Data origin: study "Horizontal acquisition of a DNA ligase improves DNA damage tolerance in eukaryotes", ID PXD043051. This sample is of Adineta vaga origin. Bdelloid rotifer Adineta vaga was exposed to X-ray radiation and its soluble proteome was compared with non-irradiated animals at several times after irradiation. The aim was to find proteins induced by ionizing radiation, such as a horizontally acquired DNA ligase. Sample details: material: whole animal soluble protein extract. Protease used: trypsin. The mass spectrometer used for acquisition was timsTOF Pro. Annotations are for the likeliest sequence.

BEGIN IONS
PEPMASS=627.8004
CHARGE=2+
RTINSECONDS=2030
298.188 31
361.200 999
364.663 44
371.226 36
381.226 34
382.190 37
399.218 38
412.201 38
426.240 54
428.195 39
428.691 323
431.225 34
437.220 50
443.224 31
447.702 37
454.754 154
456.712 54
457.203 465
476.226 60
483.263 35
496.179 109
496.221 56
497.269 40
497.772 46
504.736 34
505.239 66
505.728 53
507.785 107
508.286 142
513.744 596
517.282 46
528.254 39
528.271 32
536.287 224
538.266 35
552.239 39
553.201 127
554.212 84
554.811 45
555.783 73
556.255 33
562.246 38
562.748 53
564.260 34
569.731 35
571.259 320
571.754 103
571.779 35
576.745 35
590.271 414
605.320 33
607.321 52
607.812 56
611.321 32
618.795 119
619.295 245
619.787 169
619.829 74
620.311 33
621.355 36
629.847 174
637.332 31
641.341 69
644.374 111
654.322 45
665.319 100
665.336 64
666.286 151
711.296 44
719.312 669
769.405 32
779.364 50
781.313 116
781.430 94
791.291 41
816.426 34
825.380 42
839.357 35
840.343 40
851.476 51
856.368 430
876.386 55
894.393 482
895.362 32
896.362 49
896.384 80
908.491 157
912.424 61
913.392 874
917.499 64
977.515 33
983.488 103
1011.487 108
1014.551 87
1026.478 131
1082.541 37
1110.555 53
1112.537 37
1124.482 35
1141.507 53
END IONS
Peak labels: 361.200 = y2; 913.392 = y7; 719.312 = y5; 513.744 = y8 2+; 894.393 = b8; 457.203 = y7 2+; 856.368 = y6; 590.271 = y4; 428.691 = y6 2+; 571.259 = y9 2+; 619.295 = prec-NH3 2+; 536.287 = b5; 508.286 = a5; 1026.478 = y8; 618.795 = prec-H2O 2+; 496.179 = int HEND; 665.319 = b6; 476.226 = y3; 876.386 = b8-H2O; 562.748 = y9-NH3 2+; 1141.507 = y9; 779.364 = b7; 896.362 = y7-NH3; 399.218 = b4; 562.246 = y9-H2O 2+; 447.702 = b8 2+; 1124.482 = y9-NH3; 839.357 = y6-NH3; 504.736 = y8-H2O 2+; 637.332 = a6
Best hit: LDIGHENDWR
Posterior probability: 99%
PTMs: none
Elemental formula: C54H79N17O18
Matched intensity: 63%
Bonds covered: 8 of 9
Precursor neutral mass: 1253.586 Da
Order not fixed by the main ion series: W9-R10